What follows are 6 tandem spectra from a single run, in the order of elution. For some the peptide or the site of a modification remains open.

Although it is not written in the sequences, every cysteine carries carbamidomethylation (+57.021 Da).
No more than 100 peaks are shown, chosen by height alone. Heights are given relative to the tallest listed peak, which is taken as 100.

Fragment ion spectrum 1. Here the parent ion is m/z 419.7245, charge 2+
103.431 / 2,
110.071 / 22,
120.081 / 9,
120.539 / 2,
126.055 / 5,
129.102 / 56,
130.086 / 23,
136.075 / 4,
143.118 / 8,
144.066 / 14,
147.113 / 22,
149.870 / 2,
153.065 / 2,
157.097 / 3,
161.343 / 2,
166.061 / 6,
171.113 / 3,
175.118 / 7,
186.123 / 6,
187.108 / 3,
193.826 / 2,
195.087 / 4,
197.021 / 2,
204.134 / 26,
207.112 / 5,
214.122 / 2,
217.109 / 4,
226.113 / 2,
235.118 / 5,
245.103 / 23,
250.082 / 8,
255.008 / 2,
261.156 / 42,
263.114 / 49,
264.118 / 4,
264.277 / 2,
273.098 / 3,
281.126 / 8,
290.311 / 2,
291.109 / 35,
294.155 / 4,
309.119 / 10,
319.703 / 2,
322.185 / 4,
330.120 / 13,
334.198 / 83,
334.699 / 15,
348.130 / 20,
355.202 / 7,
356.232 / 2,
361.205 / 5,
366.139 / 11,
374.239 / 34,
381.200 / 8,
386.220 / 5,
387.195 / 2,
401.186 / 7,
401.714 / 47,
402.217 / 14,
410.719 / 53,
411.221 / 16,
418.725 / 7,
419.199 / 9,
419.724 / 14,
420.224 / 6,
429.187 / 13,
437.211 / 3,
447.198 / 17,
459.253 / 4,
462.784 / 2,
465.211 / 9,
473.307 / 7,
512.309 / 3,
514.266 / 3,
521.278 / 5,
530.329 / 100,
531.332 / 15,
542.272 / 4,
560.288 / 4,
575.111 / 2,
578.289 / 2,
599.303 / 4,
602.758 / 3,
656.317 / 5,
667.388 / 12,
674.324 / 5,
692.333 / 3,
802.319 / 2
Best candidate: [Acetyl]-EHGVLGGK (confident, 99%)
Fragment assignments: 110.071 [imm H]; 129.102 [y1-H2O+]; 130.086 [y1-NH3+]; 143.118 [int LG-CO]; 144.066 [a1+]; 147.113 [y1+]; 157.097 [int GV]; 171.113 [int LG]; 186.123 [y2-H2O+]; 187.108 [y2-NH3+]; 195.087 [int HG]; 204.134 [y2+]; 261.156 [y3+]; 281.126 [a2+]; 291.109 [b2-H2O+]; 294.155 [int HGV]; 309.119 [b2+]; 334.198 [y7++]; 334.699 [y7++ isotope]; 348.130 [b3-H2O+]; 366.139 [b3+]; 374.239 [y4+]; 410.719 [prec-H2O++]; 411.221 [prec-H2O++ isotope]; 419.724 [prec++]; 420.224 [prec++ isotope]; 437.211 [a4+]; 447.198 [b4-H2O+]; 465.211 [b4+]; 473.307 [y5+]; 530.329 [y6+]; 531.332 [y6+ isotope]; 560.288 [b5-H2O+]; 578.289 [b5+]; 667.388 [y7+]; 674.324 [b7-H2O+]; 692.333 [b7+]

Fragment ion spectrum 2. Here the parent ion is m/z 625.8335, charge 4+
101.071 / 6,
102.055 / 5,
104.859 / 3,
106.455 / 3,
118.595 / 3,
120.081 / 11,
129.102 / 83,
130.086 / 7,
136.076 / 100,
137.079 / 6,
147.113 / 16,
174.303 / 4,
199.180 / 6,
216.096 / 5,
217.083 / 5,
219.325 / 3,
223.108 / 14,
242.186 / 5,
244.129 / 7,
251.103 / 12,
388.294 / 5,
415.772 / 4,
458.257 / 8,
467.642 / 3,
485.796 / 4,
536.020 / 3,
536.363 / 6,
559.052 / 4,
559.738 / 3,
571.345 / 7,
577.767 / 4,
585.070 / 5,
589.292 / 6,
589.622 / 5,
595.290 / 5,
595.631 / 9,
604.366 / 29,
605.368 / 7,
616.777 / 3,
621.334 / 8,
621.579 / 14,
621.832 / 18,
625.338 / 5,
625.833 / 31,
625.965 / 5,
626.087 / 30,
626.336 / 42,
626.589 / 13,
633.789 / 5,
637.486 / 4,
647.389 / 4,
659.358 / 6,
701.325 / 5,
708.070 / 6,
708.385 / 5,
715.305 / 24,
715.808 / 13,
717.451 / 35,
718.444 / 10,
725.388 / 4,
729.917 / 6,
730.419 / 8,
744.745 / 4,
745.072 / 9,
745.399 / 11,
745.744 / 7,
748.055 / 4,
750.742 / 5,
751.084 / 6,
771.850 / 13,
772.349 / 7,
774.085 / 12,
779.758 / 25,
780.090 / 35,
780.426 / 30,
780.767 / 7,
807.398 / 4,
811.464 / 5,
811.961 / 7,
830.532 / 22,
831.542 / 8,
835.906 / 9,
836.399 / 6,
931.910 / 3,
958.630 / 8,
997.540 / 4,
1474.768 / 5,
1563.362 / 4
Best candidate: YSQKEDKYEEEIKILTDKLK (confident, 99%)
Fragment assignments: 101.071 [imm Q]; 102.055 [imm E]; 129.102 [y1-H2O+]; 130.086 [y1-NH3+]; 136.076 [imm Y]; 137.079 [imm Y isotope]; 147.113 [y1+]; 217.083 [int TD]; 223.108 [a2+]; 242.186 [y2-H2O+]; 244.129 [int DK]; 251.103 [b2+]; 388.294 [y3+]; 415.772 [y7++]; 536.363 [y9++]; 585.070 [y19++++]; 595.290 [b14+++]; 604.366 [y5+]; 605.368 [y5+ isotope]; 621.334 [prec-H2O++++]; 621.579 [prec-NH3++++]; 621.832 [prec-NH3++++ isotope]; 625.833 [prec++++]; 626.087 [prec++++ isotope]; 626.336 [prec++++ 2nd isotope]; 626.589 [prec++++ 3rd isotope]; 708.070 [y17+++]; 715.305 [b11++]; 715.808 [b11++ isotope]; 717.451 [y6+]; 729.917 [y12++]; 730.419 [y12++ isotope]; 750.742 [y18+++]; 771.850 [b12++]; 772.349 [b12++ isotope]; 779.758 [y19+++]; 780.090 [y19+++ isotope]; 780.426 [y19+++ 2nd isotope]; 780.767 [y19+++ 3rd isotope]; 811.464 [y13++]; 811.961 [y13++ isotope]; 830.532 [y7+]; 831.542 [y7+ isotope]; 835.906 [b13++]; 958.630 [y8+]; 997.540 [y16++]

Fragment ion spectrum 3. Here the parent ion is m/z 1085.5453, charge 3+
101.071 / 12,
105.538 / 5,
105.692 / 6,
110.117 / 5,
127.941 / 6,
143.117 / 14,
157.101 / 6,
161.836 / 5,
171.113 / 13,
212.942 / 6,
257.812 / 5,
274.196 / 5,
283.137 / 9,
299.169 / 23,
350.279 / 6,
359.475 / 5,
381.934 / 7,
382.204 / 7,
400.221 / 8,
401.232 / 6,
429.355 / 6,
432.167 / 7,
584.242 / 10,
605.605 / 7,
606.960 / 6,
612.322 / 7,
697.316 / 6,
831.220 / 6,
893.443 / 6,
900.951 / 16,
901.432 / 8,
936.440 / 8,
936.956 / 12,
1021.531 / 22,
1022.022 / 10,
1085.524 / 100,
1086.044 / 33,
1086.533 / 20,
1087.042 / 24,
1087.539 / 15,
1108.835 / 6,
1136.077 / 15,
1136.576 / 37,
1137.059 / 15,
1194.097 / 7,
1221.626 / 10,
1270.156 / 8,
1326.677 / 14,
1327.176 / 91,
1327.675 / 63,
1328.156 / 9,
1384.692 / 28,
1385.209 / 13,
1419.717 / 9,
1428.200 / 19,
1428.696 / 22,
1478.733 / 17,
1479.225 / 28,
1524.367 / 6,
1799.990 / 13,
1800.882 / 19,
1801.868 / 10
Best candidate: GIQTSDPNAVVMGLAPEHFHYQ[Deamidated]ILNQAFR (doubtful, 30%); GIQTSDPNAVVMGLAPEHFHYQILNQ[Deamidated]AFR (doubtful, 30%); GIQTSDPNAVVMGLAPEHFHYQILN[Deamidated]QAFR (doubtful, 30%)
Fragment assignments (best match): 101.071 [imm Q]; 143.117 [a2+]; 171.113 [b2+]; 299.169 [b3+]; 382.204 [b4-H2O+]; 400.221 [b4+]; 612.322 [int PNAVVM]; 900.951 [y14++]; 1021.531 [y17++]; 1136.576 [y19++]; 1221.626 [y21++]; 1327.176 [y23++]; 1327.675 [y23++ isotope]; 1384.692 [y24++]; 1428.200 [y25++]; 1428.696 [y25++ isotope]; 1478.733 [y26++]; 1479.225 [y26++ isotope]; 1800.882 [y14+]

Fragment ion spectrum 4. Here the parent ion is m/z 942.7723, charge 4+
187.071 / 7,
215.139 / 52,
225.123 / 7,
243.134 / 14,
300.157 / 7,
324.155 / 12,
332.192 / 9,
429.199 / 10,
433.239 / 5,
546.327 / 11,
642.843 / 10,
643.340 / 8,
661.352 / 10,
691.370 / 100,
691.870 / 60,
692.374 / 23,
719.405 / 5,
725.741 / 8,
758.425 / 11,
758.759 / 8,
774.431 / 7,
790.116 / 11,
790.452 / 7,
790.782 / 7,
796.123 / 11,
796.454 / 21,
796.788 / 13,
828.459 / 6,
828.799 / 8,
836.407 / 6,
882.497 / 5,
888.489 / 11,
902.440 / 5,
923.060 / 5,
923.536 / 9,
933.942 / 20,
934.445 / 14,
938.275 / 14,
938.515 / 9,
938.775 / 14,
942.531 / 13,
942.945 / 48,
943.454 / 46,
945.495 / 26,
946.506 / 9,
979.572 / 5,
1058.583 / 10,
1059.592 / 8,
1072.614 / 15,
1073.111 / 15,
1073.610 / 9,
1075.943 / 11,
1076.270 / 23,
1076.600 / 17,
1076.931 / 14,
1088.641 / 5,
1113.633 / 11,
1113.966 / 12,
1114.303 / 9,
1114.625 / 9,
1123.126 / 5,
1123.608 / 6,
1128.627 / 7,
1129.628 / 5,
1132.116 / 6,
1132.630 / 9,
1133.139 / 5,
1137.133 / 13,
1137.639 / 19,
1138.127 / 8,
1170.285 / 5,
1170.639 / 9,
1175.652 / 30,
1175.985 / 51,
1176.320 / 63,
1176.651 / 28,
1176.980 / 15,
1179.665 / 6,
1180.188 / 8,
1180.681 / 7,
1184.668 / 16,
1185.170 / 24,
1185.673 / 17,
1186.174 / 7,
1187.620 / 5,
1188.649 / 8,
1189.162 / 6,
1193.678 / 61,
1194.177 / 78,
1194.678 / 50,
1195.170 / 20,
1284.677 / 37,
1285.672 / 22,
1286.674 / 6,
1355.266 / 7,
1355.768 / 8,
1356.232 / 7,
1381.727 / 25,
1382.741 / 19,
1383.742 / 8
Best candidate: EIGELTQLKELHIQGNRLTVLPPELGNLDLTGQK as its M+1 isotope (fairly confident, 90%)
Fragment assignments: 187.071 [int GE]; 215.139 [a2+]; 225.123 [b2-H2O+]; 243.134 [b2+]; 300.157 [b3+]; 324.155 [int PPE]; 332.192 [y3+]; 429.199 [b4+]; 433.239 [y4+]; 546.327 [y5+]; 642.843 [y12++]; 643.340 [y12++ isotope]; 661.352 [y6+]; 691.370 [y13++]; 691.870 [y13++ isotope]; 692.374 [y13++ 2nd isotope]; 758.425 [b20+++]; 758.759 [b20+++ isotope]; 774.431 [y7+]; 796.123 [b21+++]; 796.454 [b21+++ isotope]; 796.788 [b21+++ 2nd isotope]; 828.459 [b22+++]; 828.799 [b22+++ isotope]; 888.489 [y8+]; 938.275 [prec-NH3++++]; 945.495 [y9+]; 946.506 [y9+ isotope]; 1058.583 [y10+]; 1059.592 [y10+ isotope]; 1075.943 [y29+++]; 1076.270 [y29+++ isotope]; 1076.600 [y29+++ 2nd isotope]; 1076.931 [y29+++ 3rd isotope]; 1113.633 [y30+++]; 1113.966 [y30+++ isotope]; 1114.303 [y30+++ 2nd isotope]; 1123.126 [y21-H2O++]; 1123.608 [b10-H2O+]; 1128.627 [b20-NH3++]; 1132.116 [y21++]; 1137.133 [b20++]; 1137.639 [b20++ isotope]; 1175.652 [y32+++]; 1175.985 [y32+++ isotope]; 1176.320 [y32+++ 2nd isotope]; 1176.651 [y32+++ 3rd isotope]; 1179.665 [y22-H2O++]; 1184.668 [b21-H2O++]; 1185.170 [b21-H2O++ isotope]; 1185.673 [b21-H2O++ 2nd isotope]; 1186.174 [b21-H2O++ 3rd isotope]; 1187.620 [y11+]; 1188.649 [y22++]; 1193.678 [b21++]; 1194.177 [b21++ isotope]; 1194.678 [b21++ 2nd isotope]; 1195.170 [b21++ 3rd isotope]; 1284.677 [y12+]; 1285.672 [y12+ isotope]; 1286.674 [y12+ 2nd isotope]; 1355.266 [b24++]; 1355.768 [b24++ isotope]; 1381.727 [y13+]; 1382.741 [y13+ isotope]; 1383.742 [y13+ 2nd isotope]

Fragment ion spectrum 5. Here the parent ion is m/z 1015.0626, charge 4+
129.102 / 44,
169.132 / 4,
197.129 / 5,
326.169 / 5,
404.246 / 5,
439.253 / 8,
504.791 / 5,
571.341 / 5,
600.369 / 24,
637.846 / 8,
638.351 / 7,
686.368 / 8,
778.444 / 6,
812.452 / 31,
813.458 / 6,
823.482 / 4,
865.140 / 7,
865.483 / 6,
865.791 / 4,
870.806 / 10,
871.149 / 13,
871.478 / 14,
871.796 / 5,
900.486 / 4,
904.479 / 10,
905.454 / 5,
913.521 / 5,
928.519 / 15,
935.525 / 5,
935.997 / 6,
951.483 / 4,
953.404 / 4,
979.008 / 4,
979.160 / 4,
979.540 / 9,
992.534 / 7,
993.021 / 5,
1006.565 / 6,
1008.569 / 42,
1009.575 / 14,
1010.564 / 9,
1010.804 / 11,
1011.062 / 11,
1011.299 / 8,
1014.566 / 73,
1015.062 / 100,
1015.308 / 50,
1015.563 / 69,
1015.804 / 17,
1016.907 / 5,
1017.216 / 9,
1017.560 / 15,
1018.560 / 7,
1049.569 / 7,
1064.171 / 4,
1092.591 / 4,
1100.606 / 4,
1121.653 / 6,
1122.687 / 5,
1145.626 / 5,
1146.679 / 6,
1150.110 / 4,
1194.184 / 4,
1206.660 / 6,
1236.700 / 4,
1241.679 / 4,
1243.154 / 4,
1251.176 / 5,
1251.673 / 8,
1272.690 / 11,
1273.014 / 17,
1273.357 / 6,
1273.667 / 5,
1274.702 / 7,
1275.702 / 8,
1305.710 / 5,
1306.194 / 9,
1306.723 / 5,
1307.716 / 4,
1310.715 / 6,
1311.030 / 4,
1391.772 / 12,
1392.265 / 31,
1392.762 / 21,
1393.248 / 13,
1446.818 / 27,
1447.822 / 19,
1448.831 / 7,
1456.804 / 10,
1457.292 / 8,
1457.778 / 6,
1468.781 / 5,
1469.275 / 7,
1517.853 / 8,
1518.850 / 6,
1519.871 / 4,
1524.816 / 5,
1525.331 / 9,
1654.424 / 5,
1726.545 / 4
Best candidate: KISELDAFLKEPALN[Deamidated]EANLSNLKAPLDIPVPDPVKEK (leaning, 70%); KISELDAFLKEPALNEANLSNLKAPLDIPVPDPVKEK as its M+1 isotope (doubtful, 25%)
Fragment assignments (best match): 129.102 [y1-H2O+]; 197.129 [int PV]; 326.169 [int PLD]; 404.246 [y3+]; 439.253 [int PLDI]; 504.791 [y9++]; 571.341 [b5+]; 600.369 [y5+]; 637.846 [b11++]; 638.351 [b11++ isotope]; 686.368 [b6+]; 778.444 [b14++]; 812.452 [y7+]; 813.458 [y7+ isotope]; 823.482 [y15++]; 900.486 [b16++]; 904.479 [b8+]; 928.519 [y26+++]; 935.997 [b17++]; 979.540 [b27+++]; 993.021 [b18++]; 1008.569 [y9+]; 1009.575 [y9+ isotope]; 1010.564 [prec-H2O++++]; 1010.804 [prec-NH3++++]; 1011.062 [prec-NH3++++ isotope]; 1015.062 [prec++++]; 1015.308 [prec++++ isotope]; 1015.563 [prec++++ 2nd isotope]; 1017.216 [b28+++]; 1049.569 [b19++]; 1121.653 [y10+]; 1150.110 [b21++]; 1194.184 [y22++]; 1206.660 [b22++]; 1236.700 [y11+]; 1243.154 [y23-NH3++]; 1272.690 [y35+++]; 1273.014 [y35+++ isotope]; 1273.357 [y35+++ 2nd isotope]; 1274.702 [b11+]; 1275.702 [b11+ isotope]; 1306.194 [b24++]; 1392.265 [y26++]; 1392.762 [y26++ isotope]; 1446.818 [y13+]; 1447.822 [y13+ isotope]; 1448.831 [y13+ 2nd isotope]; 1456.804 [y27++]; 1468.781 [b27++]; 1469.275 [b27++ isotope]; 1517.853 [y14+]; 1518.850 [y14+ isotope]

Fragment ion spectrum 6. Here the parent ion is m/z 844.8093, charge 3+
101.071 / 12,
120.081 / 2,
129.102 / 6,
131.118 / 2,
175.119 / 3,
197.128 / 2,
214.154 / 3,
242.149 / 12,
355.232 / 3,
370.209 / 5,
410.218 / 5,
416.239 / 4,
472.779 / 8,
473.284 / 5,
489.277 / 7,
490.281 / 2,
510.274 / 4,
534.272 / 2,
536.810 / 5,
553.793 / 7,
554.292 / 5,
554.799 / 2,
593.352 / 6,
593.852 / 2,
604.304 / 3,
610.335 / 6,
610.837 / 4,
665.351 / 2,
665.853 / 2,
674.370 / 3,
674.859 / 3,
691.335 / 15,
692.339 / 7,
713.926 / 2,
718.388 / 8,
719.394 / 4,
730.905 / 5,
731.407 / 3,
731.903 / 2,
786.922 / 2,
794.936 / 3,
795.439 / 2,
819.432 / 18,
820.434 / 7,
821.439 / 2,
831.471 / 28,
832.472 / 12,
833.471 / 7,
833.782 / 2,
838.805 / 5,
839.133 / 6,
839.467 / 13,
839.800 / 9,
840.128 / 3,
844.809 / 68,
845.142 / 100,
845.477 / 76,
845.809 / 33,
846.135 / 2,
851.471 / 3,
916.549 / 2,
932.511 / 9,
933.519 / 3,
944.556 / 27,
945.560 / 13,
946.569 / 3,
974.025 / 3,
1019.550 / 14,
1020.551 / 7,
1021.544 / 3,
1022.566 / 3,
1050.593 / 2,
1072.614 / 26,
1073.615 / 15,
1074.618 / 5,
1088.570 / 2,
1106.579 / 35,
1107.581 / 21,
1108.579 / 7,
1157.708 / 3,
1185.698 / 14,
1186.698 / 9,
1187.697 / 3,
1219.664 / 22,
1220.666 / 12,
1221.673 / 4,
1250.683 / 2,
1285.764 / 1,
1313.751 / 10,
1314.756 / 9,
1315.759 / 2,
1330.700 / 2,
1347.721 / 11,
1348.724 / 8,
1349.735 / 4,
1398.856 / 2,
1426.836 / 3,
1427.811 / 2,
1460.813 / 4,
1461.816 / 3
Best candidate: [Acetyl]-TSFRLALIQLQISSIKSDNVTR (confident, 99%)
Fragment assignments: 101.071 [imm Q]; 120.081 [imm F]; 175.119 [y1+]; 214.154 [int IQ-CO]; 242.149 [int IQ]; 355.232 [int LIQ]; 370.209 [int QLQ]; 410.218 [y7++]; 416.239 [b7++]; 472.779 [b8++]; 473.284 [b8++ isotope]; 489.277 [y4+]; 490.281 [y4+ isotope]; 510.274 [y9++]; 534.272 [b4+]; 536.810 [b9++]; 553.793 [y10++]; 554.292 [y10++ isotope]; 554.799 [y10++ 2nd isotope]; 593.352 [b10++]; 593.852 [b10++ isotope]; 604.304 [y5+]; 610.335 [y11++]; 610.837 [y11++ isotope]; 665.853 [y12-NH3++]; 674.370 [y12++]; 691.335 [y6+]; 692.339 [y6+ isotope]; 713.926 [b12++]; 718.388 [b6+]; 719.394 [b6+ isotope]; 730.905 [y13++]; 731.407 [y13++ isotope]; 731.903 [y13++ 2nd isotope]; 794.936 [y14++]; 795.439 [y14++ isotope]; 819.432 [y7+]; 820.434 [y7+ isotope]; 821.439 [y7+ 2nd isotope]; 831.471 [b7+]; 832.472 [b7+ isotope]; 833.471 [b7+ 2nd isotope]; 838.805 [prec-H2O+++]; 839.133 [prec-H2O+++ isotope]; 839.467 [prec-H2O+++ 2nd isotope]; 839.800 [prec-H2O+++ 3rd isotope]; 844.809 [prec+++]; 845.142 [prec+++ isotope]; 845.477 [prec+++ 2nd isotope]; 845.809 [prec+++ 3rd isotope]; 851.471 [y15++]; 932.511 [y8+]; 933.519 [y8+ isotope]; 944.556 [b8+]; 945.560 [b8+ isotope]; 946.569 [b8+ 2nd isotope]; 1019.550 [y9+]; 1020.551 [y9+ isotope]; 1022.566 [b18++]; 1072.614 [b9+]; 1073.615 [b9+ isotope]; 1074.618 [b9+ 2nd isotope]; 1088.570 [y10-H2O+]; 1106.579 [y10+]; 1107.581 [y10+ isotope]; 1108.579 [y10+ 2nd isotope]; 1157.708 [a10+]; 1185.698 [b10+]; 1186.698 [b10+ isotope]; 1187.697 [b10+ 2nd isotope]; 1219.664 [y11+]; 1220.666 [y11+ isotope]; 1221.673 [y11+ 2nd isotope]; 1285.764 [a11+]; 1313.751 [b11+]; 1314.756 [b11+ isotope]; 1315.759 [b11+ 2nd isotope]; 1330.700 [y12-NH3+]; 1347.721 [y12+]; 1348.724 [y12+ isotope]; 1349.735 [y12+ 2nd isotope]; 1426.836 [b12+]; 1460.813 [y13+]; 1461.816 [y13+ isotope]

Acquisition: Material from Homo sapiens was analysed. Protein cleavage by trypsin. The method of fragmentation was HCD.